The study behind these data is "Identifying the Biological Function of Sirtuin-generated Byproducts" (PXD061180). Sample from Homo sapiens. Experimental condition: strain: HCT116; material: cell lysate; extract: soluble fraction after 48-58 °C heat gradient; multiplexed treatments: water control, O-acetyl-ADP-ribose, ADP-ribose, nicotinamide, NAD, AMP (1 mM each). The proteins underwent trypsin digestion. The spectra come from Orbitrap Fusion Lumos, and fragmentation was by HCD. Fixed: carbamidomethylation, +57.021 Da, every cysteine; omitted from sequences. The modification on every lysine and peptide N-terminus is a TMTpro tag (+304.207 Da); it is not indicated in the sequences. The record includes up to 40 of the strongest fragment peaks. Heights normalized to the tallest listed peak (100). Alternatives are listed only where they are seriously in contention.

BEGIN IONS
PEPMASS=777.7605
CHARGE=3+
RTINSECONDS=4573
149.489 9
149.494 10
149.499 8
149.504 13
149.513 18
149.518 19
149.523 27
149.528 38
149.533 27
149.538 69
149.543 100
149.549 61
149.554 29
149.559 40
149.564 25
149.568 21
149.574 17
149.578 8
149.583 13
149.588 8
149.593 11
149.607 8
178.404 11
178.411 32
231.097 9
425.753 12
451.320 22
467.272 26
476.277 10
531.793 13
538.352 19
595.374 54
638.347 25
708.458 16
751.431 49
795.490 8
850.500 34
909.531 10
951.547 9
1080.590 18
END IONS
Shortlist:
1. ADFLVTEVENGGSLGSK [firm]
Modifications: only the fixed ones
Elemental formula: C90[13C]14H169N21[15N]4O34
Share of listed intensity explained: 28%
Backbone bonds with an ion: 11 of 16
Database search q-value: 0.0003
Organism: Homo sapiens
Cleavage: one end was not made by the enzyme
Residues whose order the peaks leave open: A1-F3, V8-N10
What each peak is: 451.320 is y1, 538.352 is y2, 595.374 is y3, 708.458 is y4, 795.490 is y5, 909.531 is y7, 638.347 is b3, 751.431 is b4, 850.500 is b5, 951.547 is b6, 1080.590 is b7